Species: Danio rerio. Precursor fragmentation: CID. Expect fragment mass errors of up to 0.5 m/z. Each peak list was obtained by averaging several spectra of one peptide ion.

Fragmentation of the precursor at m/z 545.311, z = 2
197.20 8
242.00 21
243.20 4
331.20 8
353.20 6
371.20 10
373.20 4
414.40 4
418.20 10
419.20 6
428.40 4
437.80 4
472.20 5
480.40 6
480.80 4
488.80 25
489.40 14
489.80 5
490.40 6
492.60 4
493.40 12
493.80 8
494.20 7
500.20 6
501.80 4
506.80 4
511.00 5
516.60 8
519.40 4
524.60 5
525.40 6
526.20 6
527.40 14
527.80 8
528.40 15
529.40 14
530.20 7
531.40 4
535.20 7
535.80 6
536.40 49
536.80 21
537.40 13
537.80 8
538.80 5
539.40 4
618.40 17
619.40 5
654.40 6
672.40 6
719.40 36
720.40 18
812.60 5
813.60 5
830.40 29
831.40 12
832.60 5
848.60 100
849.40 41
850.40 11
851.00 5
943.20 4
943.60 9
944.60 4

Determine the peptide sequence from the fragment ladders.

The precursor appears at m/z 545.311 with charge 2+; its neutral mass is 1088.607 Da.

y ladder as read from the C-terminus, with water plus a proton (19.018) as the base:
y? 331.20: +312.18 = a mass that would fit R + R
y? 418.20: +87.00 = S
y? 618.40: +200.20 = a gap that may be A + E, or C + P, or L/I + S, or T + V (this step gives no order)
y? 719.40: +101.00 = T
y? 848.60: +129.20 = E
Gap from the last y ion to MH+: 241.01 = a gap that may be K/Q + L/I (this step gives no order)

b series (read from the N-terminus; start 1.007, a proton):
b? 371.20: +370.19 = a gap, left open
b? 672.40: +301.20 = a gap that may be D + W (this step gives no order)
b? 830.40: +158.00 = a gap that may be A + S, or G + T (this step gives no order)
b? 943.60: +113.20 = L/I
From the final b ion to the full peptide (MH+, water subtracted): 128.00 = K/Q

Between the cleavages of b 830.40 and y 331.20, by the precursor mass: 70.98 = A

That gives [241.01 Da]ET[200.20 Da]SAL(K/Q); these steps do not settle the rest. L is written for L/I.

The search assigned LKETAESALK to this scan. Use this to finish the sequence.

The gap of 241.01 is LK, calculated 241.179.
The gap of 200.20 is AE, calculated 200.080.
Calculated mass 1088.608 Da; observed 1088.607 Da.

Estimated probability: 99%
Peak identities: y3 (331.20); y4 (418.20); y6 (618.40); y7 (719.40); y8 (848.60); y9++ (488.80); b3 (371.20); b6 (672.40); b8 (830.40); b9 (943.60); b3-H2O (353.20); b5-NH3 (526.20); b6-H2O (654.40); precursor-H2O++ (536.40); y6 isotope (619.40); y7 isotope (720.40); y8 isotope (849.40); b9 isotope (944.60)